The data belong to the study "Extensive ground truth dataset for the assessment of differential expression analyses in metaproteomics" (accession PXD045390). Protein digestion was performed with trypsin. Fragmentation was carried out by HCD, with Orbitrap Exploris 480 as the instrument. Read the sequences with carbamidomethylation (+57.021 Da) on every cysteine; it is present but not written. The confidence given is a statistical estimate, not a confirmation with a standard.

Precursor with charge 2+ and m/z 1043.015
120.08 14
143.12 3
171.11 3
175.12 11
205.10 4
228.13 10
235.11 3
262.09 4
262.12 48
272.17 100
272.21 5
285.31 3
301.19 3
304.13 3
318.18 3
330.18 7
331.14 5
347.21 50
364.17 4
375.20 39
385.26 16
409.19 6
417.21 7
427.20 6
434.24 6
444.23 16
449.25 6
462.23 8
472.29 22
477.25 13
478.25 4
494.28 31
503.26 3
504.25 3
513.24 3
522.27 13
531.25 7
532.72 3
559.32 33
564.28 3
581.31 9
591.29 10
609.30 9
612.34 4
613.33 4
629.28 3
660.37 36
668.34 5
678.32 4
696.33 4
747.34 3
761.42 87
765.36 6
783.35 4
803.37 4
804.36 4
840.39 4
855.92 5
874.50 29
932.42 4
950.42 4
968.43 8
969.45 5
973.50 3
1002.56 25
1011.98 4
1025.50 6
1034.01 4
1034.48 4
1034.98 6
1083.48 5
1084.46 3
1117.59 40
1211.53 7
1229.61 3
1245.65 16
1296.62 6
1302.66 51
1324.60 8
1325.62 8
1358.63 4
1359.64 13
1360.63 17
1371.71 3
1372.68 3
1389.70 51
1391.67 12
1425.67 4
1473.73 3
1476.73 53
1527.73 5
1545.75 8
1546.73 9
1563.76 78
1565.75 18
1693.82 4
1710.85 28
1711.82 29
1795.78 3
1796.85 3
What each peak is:
  175.12 y1+
  272.17 y2+
  385.26 y3+
  472.29 y4+
  559.32 y5+
  660.37 y6+
  761.42 y7+
  874.50 y8+
  1002.56 y9+
  1117.59 y10+
  1245.65 y11+
  1302.66 y12+
  1389.70 y13+
  1476.73 y14+
  1563.76 y15+
  1710.85 y16+
  855.92 y16++
  205.10 b2+
  262.12 b3+
  375.20 b4+
  522.27 b5+
  609.30 b6+
  696.33 b7+
  840.39 b9+
  1083.48 b11+
  1211.53 b12+
  1324.60 b13+
  1425.67 b14+
  1372.68 y13-NH3+
  1545.75 y15-H2O+
  1546.73 y15-NH3+
  591.29 b6-H2O+
  678.32 b7-H2O+
  765.36 b8-H2O+
  1796.85 b18-NH3+
  347.21 a4+
  494.28 a5+
  581.31 a6+
  668.34 a7+
  1296.62 a13+
  1034.01 p-H2O++
  143.12 int. GL-CO
  171.11 int. GL
  228.13 int. GGL
  235.11 int. FS
  120.08 F immonium
  1325.62 b13+ isotope
Match: FGGLFSSSGQDQITTSSIPR (confidence 99%)
Chemical formula: C90H141N25O32
Cleavages seen: 18 of 19
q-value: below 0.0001
Measured neutral mass: 2084.015 Da